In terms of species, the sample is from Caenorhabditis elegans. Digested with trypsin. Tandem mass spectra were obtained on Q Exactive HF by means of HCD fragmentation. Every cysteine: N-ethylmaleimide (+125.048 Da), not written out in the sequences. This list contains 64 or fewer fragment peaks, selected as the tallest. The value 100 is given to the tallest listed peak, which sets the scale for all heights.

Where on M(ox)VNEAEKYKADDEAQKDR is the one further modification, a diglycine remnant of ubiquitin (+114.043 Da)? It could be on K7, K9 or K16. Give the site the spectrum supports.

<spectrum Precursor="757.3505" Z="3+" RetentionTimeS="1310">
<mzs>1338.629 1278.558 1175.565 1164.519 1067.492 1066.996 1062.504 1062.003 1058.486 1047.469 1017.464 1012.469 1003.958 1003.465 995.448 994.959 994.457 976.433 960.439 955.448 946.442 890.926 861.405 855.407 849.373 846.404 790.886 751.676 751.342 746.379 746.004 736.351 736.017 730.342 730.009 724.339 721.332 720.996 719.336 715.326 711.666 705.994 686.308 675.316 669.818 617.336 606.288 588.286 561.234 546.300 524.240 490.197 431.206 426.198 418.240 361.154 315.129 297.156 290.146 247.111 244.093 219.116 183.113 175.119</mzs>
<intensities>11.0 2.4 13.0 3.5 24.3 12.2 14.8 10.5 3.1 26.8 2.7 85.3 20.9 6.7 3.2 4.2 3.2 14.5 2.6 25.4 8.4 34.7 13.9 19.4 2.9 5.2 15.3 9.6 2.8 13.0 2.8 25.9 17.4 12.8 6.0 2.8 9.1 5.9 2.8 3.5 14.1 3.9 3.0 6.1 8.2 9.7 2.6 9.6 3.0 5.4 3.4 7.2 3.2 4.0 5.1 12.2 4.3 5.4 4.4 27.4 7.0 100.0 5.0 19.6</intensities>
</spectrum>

The location is K7: M(ox)VNEAEK(gg)YKADDEAQKDR. y10^2+ at 588.286, y10 at 1175.565 and y11 at 1338.629 can be matched with the modification on K7, but not with it on K9. K7, not K16, is consistent with y7 at 861.405, y8 at 976.433 and y9 at 1047.469.

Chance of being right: 0.99
Fragment ions:
175.119 → y1
290.146 → y2
418.240 → y3
546.300 → y4
617.336 → y5
746.379 → y6
861.405 → y7
431.206 → y7^2+
976.433 → y8
1047.469 → y9
524.240 → y9^2+
1175.565 → y10
588.286 → y10^2+
1338.629 → y11
669.818 → y11^2+
790.886 → y12^2+
855.407 → y13^2+
890.926 → y14^2+
955.448 → y15^2+
1012.469 → y16^2+
675.316 → y16^3+
1062.003 → y17^2+
247.111 → b2
361.154 → b3
490.197 → b4
561.234 → b5
846.404 → y13-H2O^2+
946.442 → y15-H2O^2+
1003.465 → y16-H2O^2+
1003.958 → y16-NH3^2+
183.113 → b2-CH4SO
297.156 → b3-CH4SO
426.198 → b4-CH4SO
219.116 → a2
736.017 → parent-CH4SO^3+
751.342 → parent-H2O^3+
751.676 → parent-NH3^3+
244.093 → int NE
315.129 → int NEA
606.288 → int AEK(gg)Y
736.351 → parent-CH4SO^3+ iso1
1062.504 → y17^2+ iso1